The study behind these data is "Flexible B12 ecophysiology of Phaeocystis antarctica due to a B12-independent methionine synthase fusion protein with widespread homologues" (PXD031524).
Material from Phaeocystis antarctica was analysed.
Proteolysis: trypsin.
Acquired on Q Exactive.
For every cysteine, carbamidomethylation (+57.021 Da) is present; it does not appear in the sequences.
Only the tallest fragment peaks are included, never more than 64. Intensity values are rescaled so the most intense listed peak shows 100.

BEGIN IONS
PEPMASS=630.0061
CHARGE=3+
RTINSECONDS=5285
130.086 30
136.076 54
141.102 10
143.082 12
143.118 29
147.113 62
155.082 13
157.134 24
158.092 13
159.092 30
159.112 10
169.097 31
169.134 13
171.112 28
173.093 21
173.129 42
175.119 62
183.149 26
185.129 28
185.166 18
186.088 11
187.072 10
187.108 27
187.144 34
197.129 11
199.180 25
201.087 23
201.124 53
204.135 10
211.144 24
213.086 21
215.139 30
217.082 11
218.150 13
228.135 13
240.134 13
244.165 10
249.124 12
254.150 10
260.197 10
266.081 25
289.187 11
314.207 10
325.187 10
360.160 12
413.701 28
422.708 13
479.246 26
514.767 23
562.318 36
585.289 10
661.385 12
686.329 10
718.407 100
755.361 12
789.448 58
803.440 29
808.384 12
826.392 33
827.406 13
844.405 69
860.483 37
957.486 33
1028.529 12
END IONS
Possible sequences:
  TPASTIDSALAAAGVTTAAAK (highly likely, 95%)
Chemical formula: C80H138N22O30; Explained intensity: 40%; Bonds covered: 11 of 20; From protein: Uncharacterized protein (PANT1444_LOCUS11080, A0A7S0EQ53); Species: Phaeocystis antarctica; Measured neutral mass: 1886.996 Da; Residues whose order the peaks leave open: T1-D7, S8-A9, T16-A18
Fragment ions: 130.086 [y1-NH3]; 147.113 [y1]; 171.112 [a2]; 201.124 [y2-NH3]; 218.150 [y2]; 228.135 [int AGV]; 289.187 [y3]; 562.318 [y6]; 585.289 [int PASTID]; 661.385 [y7]; 686.329 [b7]; 718.407 [y8]; 755.361 [b8-H2O]; 789.448 [y9]; 826.392 [b9-H2O]; 844.405 [b9]; 860.483 [y10]; 957.486 [b10]; 1028.529 [b11]